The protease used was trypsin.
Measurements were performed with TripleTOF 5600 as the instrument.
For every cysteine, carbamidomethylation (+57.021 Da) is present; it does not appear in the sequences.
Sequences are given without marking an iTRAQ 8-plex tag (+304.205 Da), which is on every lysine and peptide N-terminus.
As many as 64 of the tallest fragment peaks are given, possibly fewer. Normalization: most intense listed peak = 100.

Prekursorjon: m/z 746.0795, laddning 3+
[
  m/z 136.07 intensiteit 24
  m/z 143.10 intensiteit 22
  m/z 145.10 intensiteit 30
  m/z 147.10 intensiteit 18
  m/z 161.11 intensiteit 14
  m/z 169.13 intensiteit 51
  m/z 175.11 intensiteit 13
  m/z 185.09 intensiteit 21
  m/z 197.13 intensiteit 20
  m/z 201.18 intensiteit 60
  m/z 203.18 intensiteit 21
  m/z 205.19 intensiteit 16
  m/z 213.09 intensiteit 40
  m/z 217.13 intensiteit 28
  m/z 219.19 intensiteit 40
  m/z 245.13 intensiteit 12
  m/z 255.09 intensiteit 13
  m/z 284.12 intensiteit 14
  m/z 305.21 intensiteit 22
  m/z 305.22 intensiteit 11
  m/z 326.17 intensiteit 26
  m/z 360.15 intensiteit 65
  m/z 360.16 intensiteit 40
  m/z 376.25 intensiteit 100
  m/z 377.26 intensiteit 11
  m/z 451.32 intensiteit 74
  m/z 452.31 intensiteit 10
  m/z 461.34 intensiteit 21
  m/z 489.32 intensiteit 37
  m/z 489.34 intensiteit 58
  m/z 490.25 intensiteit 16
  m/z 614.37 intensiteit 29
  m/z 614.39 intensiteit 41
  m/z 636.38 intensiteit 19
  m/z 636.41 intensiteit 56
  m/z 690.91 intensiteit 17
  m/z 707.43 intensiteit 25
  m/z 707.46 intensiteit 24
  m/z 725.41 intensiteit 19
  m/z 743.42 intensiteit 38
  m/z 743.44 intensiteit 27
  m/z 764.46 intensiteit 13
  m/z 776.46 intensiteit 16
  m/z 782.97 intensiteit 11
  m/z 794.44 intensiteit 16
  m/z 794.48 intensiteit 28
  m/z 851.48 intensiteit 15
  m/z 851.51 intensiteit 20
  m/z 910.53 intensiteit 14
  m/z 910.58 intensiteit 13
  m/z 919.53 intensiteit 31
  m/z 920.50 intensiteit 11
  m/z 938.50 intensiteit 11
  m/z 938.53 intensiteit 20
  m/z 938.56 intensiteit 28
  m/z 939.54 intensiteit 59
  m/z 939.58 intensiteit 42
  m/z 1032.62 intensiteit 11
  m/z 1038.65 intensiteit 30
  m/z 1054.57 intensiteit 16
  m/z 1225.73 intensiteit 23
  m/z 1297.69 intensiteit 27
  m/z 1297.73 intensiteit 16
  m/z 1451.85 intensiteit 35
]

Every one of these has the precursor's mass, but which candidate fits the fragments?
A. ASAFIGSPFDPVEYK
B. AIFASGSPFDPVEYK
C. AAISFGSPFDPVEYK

B fits best. In terms of matched b and y ions, the counts are 10 for A, 13 for B and 10 for C.

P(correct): 99%
Peak identities: int. PVE at 326.17, b_1 at 376.25, y_1 at 451.32, a_2 at 461.34, b_2 at 489.34, y_2 at 614.39, b_3 at 636.41, b_4 at 707.43, y_3-H2O at 725.41, y_3 at 743.42, b_5-H2O at 776.46, b_5 at 794.48, b_6 at 851.48, a_7 at 910.53, b_7-H2O at 920.50, b_7 at 938.53, y_5 at 939.54, y_6 at 1054.57, b_10 at 1297.69